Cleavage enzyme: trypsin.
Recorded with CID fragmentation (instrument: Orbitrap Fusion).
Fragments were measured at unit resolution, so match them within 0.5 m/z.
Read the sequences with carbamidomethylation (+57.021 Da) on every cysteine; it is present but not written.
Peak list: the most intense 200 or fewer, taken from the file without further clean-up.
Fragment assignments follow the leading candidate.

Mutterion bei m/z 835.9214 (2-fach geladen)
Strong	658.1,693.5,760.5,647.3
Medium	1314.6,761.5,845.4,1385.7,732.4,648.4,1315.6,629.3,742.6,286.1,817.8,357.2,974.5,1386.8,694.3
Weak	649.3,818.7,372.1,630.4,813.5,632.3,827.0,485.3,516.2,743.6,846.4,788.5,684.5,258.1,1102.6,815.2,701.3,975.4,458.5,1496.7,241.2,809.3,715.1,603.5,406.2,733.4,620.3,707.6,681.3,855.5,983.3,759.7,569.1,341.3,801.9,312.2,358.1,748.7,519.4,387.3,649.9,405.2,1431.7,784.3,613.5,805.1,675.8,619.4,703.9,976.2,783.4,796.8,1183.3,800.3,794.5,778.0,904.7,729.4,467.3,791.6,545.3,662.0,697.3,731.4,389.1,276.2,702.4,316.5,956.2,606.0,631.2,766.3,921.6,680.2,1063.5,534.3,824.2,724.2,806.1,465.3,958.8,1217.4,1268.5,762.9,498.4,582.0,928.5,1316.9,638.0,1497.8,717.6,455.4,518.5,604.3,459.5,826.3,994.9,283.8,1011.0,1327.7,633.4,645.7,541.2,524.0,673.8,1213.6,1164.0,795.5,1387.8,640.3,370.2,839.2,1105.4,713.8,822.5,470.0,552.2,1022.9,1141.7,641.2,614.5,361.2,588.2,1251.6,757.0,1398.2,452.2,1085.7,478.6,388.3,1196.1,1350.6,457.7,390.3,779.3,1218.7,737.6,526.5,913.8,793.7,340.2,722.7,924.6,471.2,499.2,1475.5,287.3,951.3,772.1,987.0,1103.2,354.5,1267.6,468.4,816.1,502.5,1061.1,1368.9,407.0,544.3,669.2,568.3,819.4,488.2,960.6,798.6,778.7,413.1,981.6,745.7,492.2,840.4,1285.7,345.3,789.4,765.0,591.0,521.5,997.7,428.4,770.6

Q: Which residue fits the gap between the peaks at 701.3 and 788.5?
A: Between the peaks lies a gap of 87.2, matching serine (S), for which the residue mass is 87.0.

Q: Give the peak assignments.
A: [(258.1, "a2"), (286.1, "b2"), (357.2, "b3"), (387.3, "y3"), (658.1, "y12^2"), (693.5, "y13^2"), (697.3, "b6"), (701.3, "y6"), (702.4, "y6 isotope"), (788.5, "y7"), (789.4, "y7 isotope"), (809.3, "b7-NH3"), (845.4, "y8"), (846.4, "y8 isotope"), (974.5, "y9"), (975.4, "y9 isotope"), (1102.6, "y10"), (1314.6, "y12"), (1315.6, "y12 isotope"), (1385.7, "y13"), (1386.8, "y13 isotope"), (1496.7, "b14"), (1497.8, "b14 isotope")]

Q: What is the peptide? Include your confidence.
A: WVAPDQEGSNEALVR, probability 0.99

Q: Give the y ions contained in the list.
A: y3, y6, y7, y8, y9, y10, y12 and y13.

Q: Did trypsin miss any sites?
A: No site was missed.

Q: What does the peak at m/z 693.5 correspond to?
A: The ion at m/z 693.5 is y13^2, corresponding to the last 13 residues (APDQEGSNEALVR), charge 2+.